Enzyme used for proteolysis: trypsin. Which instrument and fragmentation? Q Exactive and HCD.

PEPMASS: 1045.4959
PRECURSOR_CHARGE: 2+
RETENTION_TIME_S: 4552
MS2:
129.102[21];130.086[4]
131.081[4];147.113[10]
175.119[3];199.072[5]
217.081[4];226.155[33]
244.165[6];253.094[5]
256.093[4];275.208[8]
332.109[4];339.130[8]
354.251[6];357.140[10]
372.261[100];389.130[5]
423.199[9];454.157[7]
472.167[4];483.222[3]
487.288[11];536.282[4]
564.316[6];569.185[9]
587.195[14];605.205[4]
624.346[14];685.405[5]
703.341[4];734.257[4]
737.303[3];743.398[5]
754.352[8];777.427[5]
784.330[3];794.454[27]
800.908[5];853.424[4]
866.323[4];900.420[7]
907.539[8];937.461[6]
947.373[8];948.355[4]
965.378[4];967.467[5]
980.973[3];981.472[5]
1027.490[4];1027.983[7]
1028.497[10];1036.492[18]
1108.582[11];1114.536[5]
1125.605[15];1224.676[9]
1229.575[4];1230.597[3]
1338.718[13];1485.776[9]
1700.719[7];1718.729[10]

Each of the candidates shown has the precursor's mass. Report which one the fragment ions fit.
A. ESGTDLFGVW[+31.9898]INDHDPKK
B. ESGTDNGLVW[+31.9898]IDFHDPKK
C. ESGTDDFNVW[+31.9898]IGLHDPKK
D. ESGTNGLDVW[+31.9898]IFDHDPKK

C
b and y ions matched: 11 for A, 10 for B, 20 for C and 9 for D.

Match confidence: 90%
Interpreted peaks: {"y(1)": 147.113, "y(2)": 275.208, "y(3)": 372.261, "y(4)": 487.288, "y(5)": 624.346, "y(7)": 794.454, "y(8)": 907.539, "y(9)": 1125.605, "y(10)": 1224.676, "y(11)": 1338.718, "y(12)": 1485.776, "y(12) 2+": 743.398, "y(13) 2+": 800.908, "y(16) 2+": 937.461, "y(17) 2+": 980.973, "b(2)": 217.081, "b(6)": 605.205, "b(8)": 866.323, "b(9)": 965.378, "b(15)": 1718.729, "y(1)-H2O": 129.102, "y(1)-NH3": 130.086, "y(3)-H2O": 354.251, "y(7)-NH3": 777.427, "y(9)-NH3": 1108.582, "b(2)-H2O": 199.072, "b(3)-H2O": 256.093, "b(4)-H2O": 357.140, "b(5)-H2O": 472.167, "b(6)-H2O": 587.195, "b(7)-H2O": 734.257, "b(9)-H2O": 947.373, "b(9)-NH3": 948.355, "b(15)-H2O": 1700.719, "p-H2O 2+": 1036.492, "internal-PK": 226.155, "internal-HD": 253.094, "internal-TDD": 332.109, "internal-GTDD": 389.130, "internal-GLHD": 423.199, "y(17) 2+ isotope": 981.472}